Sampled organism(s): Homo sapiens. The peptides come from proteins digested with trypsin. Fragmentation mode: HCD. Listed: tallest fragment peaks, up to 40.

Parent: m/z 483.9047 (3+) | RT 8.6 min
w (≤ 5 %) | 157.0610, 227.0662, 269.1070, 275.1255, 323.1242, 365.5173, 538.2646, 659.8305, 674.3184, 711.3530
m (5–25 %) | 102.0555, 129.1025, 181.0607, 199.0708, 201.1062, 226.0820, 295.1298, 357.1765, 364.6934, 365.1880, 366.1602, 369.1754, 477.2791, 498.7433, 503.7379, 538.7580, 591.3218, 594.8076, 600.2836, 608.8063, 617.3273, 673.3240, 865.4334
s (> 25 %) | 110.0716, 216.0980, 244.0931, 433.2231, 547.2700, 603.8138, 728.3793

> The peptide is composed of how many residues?
The peptide is 12 residues long.

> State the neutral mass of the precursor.
The m/z less the proton mass (1.00728), all multiplied by 3, is 1448.692 Da.

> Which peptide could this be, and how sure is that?
NELPMHHNSSRK
Confidence: firm

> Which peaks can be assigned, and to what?
102.0555	immonium E
110.0716	immonium H
129.1025	y_1-H2O
216.0980	a_2
226.0820	b_2-H2O
227.0662	b_2-NH3
244.0931	b_2
269.1070	internal MH
275.1255	internal HH
357.1765	b_3
364.6934	y_6(2+)
366.1602	internal PMH
433.2231	y_7(2+)
477.2791	y_4
498.7433	y_8(2+)
538.2646	y_9-H2O(2+)
538.7580	y_9-NH3(2+)
547.2700	y_9(2+)
591.3218	y_5
594.8076	y_10-H2O(2+)
603.8138	y_10(2+)
711.3530	y_6-NH3
728.3793	y_6
865.4334	y_7

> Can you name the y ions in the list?
y4, y5, y6, y7, y8, y9 and y10.

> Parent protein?
Centromere protein C (CENPC, Q03188), residues 548 to 559.

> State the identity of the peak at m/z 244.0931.
m/z 244.0931 is due to b_2, that is, the first 2 residues (NE), charge 1+.

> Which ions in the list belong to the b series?
b2 and b3.